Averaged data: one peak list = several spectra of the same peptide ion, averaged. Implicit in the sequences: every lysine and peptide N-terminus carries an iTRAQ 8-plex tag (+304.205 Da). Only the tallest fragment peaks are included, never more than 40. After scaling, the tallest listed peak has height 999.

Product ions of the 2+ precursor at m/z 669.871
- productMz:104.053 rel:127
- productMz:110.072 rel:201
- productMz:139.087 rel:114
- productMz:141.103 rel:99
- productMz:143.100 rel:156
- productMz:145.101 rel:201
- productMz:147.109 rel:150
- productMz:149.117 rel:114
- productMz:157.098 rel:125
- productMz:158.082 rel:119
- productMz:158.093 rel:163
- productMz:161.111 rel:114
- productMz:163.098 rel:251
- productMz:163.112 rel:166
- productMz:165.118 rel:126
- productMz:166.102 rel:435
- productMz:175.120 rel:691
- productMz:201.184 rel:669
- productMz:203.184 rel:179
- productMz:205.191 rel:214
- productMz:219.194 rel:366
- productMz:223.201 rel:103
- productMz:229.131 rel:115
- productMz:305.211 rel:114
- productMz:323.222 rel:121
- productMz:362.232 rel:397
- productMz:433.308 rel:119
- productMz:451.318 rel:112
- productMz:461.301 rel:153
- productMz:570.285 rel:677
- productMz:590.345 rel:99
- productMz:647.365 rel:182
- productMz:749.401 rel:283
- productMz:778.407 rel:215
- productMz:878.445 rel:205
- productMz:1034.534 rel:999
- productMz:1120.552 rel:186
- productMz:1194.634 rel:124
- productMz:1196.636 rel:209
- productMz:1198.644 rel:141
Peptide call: GVEGMITTAR, 99%
Mods: only the fixed ones
Bond coverage: 6 of 9
From protein: CTP synthase (pyrG, P0A7E5)
Protein positions: 357-366
Fragment matches: 104.053 = immonium M | 158.093 = y1-17 | 175.120 = y1 | 229.131 = y2-17 | 305.211 = tag ion | 362.232 = b1 | 433.308 = a2 | 461.301 = b2 | 590.345 = b3 | 647.365 = b4 | 749.401 = y7 | 778.407 = b5 | 878.445 = y8

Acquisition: Species sampled: Escherichia coli. The peptide ions were fragmented by HCD.